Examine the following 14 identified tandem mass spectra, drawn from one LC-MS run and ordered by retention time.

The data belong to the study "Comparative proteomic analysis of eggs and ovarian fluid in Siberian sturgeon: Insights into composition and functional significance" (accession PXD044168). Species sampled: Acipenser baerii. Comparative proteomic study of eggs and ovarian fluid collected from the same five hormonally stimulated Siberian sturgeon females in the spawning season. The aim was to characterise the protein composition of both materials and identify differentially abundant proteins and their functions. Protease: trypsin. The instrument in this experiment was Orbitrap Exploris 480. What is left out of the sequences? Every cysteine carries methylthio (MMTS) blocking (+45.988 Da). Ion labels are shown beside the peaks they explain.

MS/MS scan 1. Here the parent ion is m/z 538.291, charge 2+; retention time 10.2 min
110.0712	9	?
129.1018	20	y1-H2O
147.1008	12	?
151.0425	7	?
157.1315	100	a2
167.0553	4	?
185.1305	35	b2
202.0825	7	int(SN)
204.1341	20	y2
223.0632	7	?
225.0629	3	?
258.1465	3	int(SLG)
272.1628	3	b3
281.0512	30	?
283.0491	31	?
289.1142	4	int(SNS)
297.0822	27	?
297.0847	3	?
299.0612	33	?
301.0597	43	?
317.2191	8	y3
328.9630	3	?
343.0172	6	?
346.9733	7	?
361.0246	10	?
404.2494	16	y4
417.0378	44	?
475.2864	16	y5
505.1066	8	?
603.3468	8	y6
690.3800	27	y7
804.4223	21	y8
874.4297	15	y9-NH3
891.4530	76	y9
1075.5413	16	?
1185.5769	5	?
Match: ALSNSQASLGK (99%)
Share of listed intensity explained: 55%

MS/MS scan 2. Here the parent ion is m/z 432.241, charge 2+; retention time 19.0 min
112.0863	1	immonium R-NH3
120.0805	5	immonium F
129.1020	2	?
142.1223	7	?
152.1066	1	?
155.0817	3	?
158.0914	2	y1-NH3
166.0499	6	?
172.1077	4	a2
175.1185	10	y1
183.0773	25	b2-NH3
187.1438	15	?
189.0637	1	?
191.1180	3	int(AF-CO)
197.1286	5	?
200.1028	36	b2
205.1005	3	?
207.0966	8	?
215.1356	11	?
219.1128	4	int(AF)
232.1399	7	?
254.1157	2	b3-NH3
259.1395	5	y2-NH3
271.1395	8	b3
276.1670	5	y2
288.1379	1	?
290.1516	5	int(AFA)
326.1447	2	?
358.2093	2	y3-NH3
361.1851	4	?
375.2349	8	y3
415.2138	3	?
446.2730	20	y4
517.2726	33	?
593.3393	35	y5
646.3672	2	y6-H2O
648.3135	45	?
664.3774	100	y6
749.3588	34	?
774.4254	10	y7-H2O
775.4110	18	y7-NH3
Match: AQAFAVTR (99%)
Share of listed intensity explained: 62%

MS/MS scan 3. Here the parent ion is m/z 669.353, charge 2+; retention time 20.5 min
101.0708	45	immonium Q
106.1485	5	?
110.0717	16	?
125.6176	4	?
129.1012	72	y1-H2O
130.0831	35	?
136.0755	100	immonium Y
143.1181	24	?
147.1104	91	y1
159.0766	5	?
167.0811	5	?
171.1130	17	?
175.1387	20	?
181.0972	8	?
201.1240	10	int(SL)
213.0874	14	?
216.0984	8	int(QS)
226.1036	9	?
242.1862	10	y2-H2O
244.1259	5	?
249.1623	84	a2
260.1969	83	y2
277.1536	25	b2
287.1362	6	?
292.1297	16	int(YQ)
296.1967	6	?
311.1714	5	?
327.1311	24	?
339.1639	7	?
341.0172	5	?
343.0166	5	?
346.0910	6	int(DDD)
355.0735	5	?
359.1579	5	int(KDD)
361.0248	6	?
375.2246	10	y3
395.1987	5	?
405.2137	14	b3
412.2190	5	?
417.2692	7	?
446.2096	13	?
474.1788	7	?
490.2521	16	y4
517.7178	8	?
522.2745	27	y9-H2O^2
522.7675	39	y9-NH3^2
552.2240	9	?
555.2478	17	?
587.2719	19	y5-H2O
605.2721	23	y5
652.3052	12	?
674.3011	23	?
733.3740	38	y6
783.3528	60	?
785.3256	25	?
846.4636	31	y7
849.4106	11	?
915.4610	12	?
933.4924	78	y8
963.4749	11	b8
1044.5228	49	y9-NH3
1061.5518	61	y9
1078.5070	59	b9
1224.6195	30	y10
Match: LYQSLKDDDIK (99%)
Share of listed intensity explained: 70%

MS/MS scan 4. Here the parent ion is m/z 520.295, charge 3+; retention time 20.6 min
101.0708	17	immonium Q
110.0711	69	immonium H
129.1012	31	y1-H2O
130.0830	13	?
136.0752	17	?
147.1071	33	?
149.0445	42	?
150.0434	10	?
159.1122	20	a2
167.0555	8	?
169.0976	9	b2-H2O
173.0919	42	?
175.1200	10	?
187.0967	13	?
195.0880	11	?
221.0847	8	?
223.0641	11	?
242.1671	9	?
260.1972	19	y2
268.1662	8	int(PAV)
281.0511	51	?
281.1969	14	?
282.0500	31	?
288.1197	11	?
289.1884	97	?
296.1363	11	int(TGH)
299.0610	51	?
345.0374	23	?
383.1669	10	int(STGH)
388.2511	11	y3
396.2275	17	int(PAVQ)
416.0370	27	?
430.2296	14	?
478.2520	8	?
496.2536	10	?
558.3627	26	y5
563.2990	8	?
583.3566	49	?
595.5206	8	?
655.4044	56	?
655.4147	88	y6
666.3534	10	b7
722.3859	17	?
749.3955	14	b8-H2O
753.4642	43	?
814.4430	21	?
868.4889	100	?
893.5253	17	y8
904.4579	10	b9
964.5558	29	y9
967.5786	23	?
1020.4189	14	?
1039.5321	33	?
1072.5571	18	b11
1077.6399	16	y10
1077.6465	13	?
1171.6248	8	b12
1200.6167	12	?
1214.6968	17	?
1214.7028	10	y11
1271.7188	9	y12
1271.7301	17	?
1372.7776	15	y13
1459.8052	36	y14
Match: VSTGHLATHPAVQLK (99%)
Share of listed intensity explained: 35%
Probable second peptide in the scan: TADGIVSHLK [z=2] - b2 173.0919, b3 288.1197, y5 583.3566, y7 753.4642, y8 868.4889

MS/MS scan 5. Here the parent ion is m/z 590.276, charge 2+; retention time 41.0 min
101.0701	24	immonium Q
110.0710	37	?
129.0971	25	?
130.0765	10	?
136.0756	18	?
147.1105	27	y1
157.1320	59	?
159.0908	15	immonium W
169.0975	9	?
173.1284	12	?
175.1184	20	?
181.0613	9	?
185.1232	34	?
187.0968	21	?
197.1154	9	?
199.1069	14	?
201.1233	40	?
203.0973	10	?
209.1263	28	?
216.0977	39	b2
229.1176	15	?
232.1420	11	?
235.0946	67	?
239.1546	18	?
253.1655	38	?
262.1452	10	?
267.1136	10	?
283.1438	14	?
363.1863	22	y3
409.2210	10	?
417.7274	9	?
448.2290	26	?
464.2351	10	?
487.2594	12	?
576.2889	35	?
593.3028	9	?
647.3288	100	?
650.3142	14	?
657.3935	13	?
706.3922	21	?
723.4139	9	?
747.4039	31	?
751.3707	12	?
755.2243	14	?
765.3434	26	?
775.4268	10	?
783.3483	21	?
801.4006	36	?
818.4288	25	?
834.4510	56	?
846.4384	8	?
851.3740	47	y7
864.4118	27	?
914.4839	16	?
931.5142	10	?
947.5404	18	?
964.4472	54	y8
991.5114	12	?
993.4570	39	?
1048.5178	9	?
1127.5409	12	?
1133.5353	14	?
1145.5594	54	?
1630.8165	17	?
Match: SQLGNWMSEK (90%)
Share of listed intensity explained: 15%

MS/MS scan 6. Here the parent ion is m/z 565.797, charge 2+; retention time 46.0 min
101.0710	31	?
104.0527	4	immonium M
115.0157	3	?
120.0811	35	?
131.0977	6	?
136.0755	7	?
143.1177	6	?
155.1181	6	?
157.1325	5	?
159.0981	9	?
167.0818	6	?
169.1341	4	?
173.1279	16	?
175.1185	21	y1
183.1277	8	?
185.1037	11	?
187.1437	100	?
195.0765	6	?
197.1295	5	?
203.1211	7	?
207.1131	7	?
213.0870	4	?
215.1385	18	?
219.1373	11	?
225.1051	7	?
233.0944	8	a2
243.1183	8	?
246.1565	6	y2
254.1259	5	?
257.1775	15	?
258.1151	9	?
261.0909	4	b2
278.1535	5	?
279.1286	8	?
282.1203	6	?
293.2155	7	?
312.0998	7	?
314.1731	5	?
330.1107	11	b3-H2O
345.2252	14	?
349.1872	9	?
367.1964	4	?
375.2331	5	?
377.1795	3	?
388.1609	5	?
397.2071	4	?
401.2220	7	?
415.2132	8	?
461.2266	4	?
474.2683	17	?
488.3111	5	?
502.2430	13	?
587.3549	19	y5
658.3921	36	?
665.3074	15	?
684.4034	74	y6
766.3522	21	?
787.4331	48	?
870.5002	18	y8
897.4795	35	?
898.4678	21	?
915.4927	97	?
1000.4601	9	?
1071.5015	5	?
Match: EMSVPVLEAR (95%)
Share of listed intensity explained: 17%

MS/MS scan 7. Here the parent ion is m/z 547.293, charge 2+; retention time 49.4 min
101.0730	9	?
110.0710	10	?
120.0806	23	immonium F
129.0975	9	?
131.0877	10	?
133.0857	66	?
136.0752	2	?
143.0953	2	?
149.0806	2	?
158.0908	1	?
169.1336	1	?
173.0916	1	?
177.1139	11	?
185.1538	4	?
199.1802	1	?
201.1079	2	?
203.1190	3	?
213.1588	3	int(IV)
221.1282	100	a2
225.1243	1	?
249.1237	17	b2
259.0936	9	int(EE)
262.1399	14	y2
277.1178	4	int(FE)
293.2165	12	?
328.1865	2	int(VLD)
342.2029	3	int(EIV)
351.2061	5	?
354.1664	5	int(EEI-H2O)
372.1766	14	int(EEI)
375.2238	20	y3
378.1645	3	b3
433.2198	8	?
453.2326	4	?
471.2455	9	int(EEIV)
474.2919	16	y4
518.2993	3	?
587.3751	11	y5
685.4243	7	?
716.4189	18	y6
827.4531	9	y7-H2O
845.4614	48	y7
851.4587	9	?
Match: TFEEIVLDK (99%)
Share of listed intensity explained: 64%

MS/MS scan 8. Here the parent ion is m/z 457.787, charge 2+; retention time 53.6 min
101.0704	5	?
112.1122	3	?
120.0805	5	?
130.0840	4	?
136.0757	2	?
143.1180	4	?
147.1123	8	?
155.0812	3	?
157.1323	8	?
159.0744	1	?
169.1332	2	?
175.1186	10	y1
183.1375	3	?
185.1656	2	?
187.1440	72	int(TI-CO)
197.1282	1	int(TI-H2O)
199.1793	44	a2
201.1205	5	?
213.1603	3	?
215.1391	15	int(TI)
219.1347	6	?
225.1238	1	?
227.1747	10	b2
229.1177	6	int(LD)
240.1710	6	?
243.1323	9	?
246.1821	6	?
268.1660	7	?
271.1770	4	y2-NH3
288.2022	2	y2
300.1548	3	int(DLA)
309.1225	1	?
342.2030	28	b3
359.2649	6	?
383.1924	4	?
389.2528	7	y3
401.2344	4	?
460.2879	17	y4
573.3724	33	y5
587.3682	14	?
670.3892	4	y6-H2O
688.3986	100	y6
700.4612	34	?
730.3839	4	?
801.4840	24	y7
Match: LLDLATIR (99%)
Share of listed intensity explained: 70%

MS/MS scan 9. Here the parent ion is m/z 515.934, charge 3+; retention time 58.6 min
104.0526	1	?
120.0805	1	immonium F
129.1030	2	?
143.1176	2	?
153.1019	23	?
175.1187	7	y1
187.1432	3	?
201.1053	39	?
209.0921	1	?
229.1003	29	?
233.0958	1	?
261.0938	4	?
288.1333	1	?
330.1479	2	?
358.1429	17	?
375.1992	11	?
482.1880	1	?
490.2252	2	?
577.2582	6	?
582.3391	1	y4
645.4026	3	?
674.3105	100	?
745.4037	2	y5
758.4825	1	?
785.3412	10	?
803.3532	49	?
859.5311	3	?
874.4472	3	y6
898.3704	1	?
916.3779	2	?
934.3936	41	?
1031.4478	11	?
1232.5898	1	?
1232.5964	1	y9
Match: VTLDDKEYFLFR (90%)
Share of listed intensity explained: 4%

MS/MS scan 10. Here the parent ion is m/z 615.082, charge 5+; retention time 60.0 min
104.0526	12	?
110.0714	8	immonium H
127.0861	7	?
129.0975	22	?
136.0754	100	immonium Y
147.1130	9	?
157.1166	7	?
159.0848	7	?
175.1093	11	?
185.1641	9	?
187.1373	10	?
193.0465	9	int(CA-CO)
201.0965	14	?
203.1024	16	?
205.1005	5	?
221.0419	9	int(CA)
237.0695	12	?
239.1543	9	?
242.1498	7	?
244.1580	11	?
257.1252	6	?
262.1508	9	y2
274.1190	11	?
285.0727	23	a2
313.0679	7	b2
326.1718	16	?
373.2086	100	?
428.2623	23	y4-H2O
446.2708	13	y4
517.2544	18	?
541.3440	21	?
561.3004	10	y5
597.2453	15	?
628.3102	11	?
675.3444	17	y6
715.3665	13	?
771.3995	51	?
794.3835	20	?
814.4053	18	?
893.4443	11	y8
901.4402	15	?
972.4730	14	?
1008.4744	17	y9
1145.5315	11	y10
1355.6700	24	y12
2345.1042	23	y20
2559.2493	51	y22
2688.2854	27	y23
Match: YCAETLNCREEALKPLHDFANDAISR (90%)
Share of listed intensity explained: 44%

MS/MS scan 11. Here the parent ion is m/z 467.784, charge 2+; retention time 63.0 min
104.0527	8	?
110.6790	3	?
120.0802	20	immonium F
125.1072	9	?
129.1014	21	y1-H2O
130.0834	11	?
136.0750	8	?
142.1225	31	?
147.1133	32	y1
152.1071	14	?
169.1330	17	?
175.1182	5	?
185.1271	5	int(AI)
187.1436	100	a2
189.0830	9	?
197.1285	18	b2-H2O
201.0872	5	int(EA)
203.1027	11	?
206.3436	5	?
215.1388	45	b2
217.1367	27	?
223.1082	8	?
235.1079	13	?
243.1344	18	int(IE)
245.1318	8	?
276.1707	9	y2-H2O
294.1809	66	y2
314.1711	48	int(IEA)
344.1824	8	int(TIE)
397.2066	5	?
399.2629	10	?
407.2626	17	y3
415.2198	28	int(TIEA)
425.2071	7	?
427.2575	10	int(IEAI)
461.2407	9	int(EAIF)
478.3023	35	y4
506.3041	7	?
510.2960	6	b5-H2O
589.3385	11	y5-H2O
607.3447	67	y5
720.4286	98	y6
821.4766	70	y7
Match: LTIEAIFK (99%)
Share of listed intensity explained: 78%

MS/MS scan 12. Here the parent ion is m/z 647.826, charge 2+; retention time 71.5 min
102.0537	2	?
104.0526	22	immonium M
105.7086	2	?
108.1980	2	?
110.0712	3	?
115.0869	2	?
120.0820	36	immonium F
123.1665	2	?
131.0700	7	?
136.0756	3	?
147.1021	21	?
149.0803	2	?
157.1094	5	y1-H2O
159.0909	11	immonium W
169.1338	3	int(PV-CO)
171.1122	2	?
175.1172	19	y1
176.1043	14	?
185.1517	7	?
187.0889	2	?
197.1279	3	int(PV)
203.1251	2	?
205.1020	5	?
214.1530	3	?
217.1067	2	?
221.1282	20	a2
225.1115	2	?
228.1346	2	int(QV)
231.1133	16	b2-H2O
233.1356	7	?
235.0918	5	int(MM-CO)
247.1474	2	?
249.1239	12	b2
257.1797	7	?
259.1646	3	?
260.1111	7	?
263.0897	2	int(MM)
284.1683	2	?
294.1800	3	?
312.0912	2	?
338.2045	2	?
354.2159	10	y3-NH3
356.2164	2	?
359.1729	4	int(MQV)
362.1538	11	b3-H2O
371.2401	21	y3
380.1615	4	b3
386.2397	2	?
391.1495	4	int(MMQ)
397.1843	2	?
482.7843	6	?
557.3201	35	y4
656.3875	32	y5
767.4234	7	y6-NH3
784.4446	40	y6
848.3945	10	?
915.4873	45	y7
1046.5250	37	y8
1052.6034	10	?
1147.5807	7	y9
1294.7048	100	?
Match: FTMMQVWPVR (99%)
Share of listed intensity explained: 62%

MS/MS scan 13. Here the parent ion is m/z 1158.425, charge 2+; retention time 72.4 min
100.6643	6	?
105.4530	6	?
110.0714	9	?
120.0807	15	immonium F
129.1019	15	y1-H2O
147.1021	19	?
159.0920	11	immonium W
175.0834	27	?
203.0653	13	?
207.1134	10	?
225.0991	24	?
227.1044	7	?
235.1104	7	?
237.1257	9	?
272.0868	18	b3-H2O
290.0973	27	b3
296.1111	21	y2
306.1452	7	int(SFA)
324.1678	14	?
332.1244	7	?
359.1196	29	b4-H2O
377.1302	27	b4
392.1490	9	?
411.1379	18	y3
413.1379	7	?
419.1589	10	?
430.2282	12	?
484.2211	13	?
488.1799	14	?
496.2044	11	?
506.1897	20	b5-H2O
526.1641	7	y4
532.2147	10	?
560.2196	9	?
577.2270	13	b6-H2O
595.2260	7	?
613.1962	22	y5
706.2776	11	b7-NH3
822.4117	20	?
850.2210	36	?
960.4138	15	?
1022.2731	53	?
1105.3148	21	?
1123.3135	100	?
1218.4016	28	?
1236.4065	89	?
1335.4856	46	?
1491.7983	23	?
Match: SSDSFAQSWVVTGDSCSDDCK (90%)
Share of listed intensity explained: 28%

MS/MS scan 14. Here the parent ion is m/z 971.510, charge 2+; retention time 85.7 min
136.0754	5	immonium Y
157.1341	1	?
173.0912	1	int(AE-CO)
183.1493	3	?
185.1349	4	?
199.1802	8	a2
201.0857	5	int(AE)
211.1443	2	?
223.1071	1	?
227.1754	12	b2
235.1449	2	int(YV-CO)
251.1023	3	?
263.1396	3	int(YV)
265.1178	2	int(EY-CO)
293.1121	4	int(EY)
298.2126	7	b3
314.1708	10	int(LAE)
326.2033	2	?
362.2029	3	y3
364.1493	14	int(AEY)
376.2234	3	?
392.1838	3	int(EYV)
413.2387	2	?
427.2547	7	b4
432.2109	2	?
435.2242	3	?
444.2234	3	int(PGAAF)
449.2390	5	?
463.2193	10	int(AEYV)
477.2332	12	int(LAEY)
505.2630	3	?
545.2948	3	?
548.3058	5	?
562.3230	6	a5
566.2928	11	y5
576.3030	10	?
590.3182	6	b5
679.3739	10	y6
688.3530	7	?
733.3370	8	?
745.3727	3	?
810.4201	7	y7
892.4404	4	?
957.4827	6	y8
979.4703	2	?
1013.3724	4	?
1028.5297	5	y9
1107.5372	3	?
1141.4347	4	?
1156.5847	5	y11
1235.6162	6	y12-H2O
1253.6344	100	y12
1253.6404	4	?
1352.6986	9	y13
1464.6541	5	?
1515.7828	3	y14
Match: ILAEYVPGAAFMLGFSQK (99%)
Share of listed intensity explained: 75%